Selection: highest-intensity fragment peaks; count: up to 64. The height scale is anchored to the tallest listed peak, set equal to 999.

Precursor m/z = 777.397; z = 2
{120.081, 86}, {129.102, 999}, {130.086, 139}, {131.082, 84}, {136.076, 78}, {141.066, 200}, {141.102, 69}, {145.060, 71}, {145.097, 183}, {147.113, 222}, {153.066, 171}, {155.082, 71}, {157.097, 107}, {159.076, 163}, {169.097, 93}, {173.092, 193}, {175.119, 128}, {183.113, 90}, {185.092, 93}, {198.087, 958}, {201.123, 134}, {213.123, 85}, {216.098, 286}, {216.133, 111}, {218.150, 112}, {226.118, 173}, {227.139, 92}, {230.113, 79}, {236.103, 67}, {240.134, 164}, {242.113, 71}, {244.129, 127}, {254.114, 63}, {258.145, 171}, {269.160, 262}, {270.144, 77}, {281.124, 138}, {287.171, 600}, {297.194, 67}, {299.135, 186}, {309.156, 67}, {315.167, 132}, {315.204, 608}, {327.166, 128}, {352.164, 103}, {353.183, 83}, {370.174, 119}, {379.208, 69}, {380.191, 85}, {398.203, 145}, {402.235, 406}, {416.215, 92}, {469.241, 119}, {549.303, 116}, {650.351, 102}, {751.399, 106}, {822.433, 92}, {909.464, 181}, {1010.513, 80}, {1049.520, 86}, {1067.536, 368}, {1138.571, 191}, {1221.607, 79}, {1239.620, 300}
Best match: ASGVTAGTSATTFSPAK (firm)
Modified residues: none
Elemental formula: C66H108N18O25
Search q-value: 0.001
Measured neutral mass: 1552.779 Da
Order not fixed by the main ion series: A1-S2
Ions assigned: y1+ 147.11 | y2+ 218.15 | y3+ 315.20 | y4+ 402.24 | y5+ 549.30 | y6+ 650.35 | y7+ 751.40 | y8+ 822.43 | y9+ 909.46 | y10+ 1010.51 | y11+ 1067.54 | y12+ 1138.57 | y13+ 1239.62 | b2+ 159.08 | b3+ 216.10 | b4+ 315.17 | b5+ 416.22 | y1-H2O+ 129.10 | y1-NH3+ 130.09 | y2-NH3+ 201.12 | y3-H2O+ 297.19 | y11-H2O+ 1049.52 | y13-H2O+ 1221.61 | b2-H2O+ 141.07 | b3-H2O+ 198.09 | b5-H2O+ 398.20 | b6-H2O+ 469.24 | a2+ 131.08 | a4+ 287.17 | int(PA-CO) 141.10 | int(SG) 145.06 | int(TA-CO) 145.10 | int(TA-H2O) 155.08 | int(GV) 157.10 | int(PA) 169.10 | int(TA) 173.09 | int(SP) 185.09 | int(SGV-H2O) 226.12 | int(TAG) 230.11 | int(GVT-H2O) 240.13 | int(SGV) 244.13 | int(GVT) 258.15 | imm(F) 120.08

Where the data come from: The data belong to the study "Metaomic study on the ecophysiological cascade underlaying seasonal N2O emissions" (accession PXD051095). Long-term metaproteomics, resolved with metagenomes, was combined with ex situ kinetic tests to study the ecophysiology of a nitrous oxide (N2O)-emitting wastewater treatment plant community across seasons. The aim was to find the environmental and operational triggers of nitrification imbalance that lead to N2O emissions. Runs are activated sludge biomass samples collected over time. Sample conditions: organism: wastewater treatment plant microbial community; extract: total protein, tryptic peptides. The digestion used trypsin. Setup: Q Exactive Plus, HCD.